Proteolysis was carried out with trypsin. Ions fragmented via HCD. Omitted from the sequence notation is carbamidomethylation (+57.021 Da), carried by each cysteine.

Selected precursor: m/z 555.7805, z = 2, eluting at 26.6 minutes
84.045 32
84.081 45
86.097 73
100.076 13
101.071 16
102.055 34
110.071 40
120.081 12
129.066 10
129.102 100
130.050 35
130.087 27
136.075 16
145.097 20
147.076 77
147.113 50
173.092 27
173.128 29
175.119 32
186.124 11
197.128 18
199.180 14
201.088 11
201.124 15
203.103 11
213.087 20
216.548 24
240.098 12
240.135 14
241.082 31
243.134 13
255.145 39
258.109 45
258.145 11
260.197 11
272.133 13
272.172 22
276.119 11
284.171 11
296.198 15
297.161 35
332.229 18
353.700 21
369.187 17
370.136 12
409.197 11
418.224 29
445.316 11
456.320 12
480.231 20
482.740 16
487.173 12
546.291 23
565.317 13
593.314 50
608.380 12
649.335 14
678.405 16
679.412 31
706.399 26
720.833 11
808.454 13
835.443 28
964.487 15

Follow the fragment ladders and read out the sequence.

Precursor (2+) at m/z 555.7805: neutral mass 1109.546 Da.

b-ion series, N-terminus onward, starting at 1.007 (a proton):
b2 272.133: +271.126 = a gap that could be D + R
b3 409.197: +137.064 = H
b4 480.231: +71.034 = A
b5 593.314: +113.083 = L/I
b6 706.399: +113.085 = L/I
b7 835.443: +129.044 = E
b8 964.487: +129.044 = E
Subtracting water and the last b ion from MH+: 128.06 = Q

The steps fix [271.126 Da]HALLEEQ, where a mass stands for residues that they leave open. Leu and Ile weigh the same, so both are written L.

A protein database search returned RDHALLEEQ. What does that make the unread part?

271.126: RD, 271.128 by calculation
The peptide's calculated mass is 1109.547 Da.

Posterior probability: 0.99
Assignments:
* 84.045 = imm. E-H2O
* 86.097 = imm. L/I
* 101.071 = imm. Q
* 102.055 = imm. E
* 110.071 = imm. H
* 129.066 = y1-H2O
* 130.050 = y1-NH3
* 147.076 = y1
* 258.109 = y2-H2O
* 272.133 = b2
* 276.119 = y2
* 297.161 = b5++
* 353.700 = b6++
* 409.197 = b3
* 418.224 = b7++
* 480.231 = b4
* 482.740 = b8++
* 565.317 = a5
* 593.314 = b5
* 678.405 = a6
* 706.399 = b6
* 835.443 = b7
* 964.487 = b8